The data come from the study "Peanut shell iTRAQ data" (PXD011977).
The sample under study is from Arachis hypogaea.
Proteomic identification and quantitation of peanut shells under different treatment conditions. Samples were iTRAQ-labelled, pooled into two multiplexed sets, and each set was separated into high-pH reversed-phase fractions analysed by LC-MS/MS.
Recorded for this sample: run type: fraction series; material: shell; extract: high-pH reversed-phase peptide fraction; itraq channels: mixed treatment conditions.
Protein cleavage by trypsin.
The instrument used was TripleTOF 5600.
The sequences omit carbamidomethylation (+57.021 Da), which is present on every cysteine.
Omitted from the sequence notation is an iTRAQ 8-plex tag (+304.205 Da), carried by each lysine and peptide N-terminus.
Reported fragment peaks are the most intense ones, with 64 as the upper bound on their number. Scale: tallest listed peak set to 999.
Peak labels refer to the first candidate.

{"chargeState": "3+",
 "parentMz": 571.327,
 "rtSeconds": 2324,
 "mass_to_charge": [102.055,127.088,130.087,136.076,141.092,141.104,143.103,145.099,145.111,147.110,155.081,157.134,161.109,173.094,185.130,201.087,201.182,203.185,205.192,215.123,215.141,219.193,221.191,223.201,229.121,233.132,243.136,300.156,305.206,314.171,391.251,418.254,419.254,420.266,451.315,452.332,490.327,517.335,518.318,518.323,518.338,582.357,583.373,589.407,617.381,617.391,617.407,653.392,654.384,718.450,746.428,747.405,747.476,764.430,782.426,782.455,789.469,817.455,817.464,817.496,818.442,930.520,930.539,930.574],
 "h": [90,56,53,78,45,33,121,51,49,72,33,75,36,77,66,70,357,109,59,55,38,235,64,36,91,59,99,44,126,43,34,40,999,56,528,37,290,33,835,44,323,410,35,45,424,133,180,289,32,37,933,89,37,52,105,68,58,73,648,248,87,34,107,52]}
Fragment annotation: 451.315 -> y1+ | 582.357 -> y2+ | 653.392 -> y3+ | 782.426 -> y4+ | 419.254 -> b1+ | 518.323 -> b2+ | 617.391 -> b3+ | 746.428 -> b4+ | 817.464 -> b5+ | 930.539 -> b6+ | 764.430 -> y4-H2O+ | 391.251 -> a1+ | 490.327 -> a2+ | 589.407 -> a3+ | 789.469 -> a5+ | 201.087 -> EA internal | 314.171 -> EAL internal | 102.055 -> immonium E
Ranked matches:
#1 NVVEALEAMK (very high, 99%)
Elemental formula: C61[13C]14H130N18[15N]2O22S | Calculated monoisotopic mass: 1710.9800 Da | Precursor neutral mass: 1710.959 Da | Order not shown by the fragments: none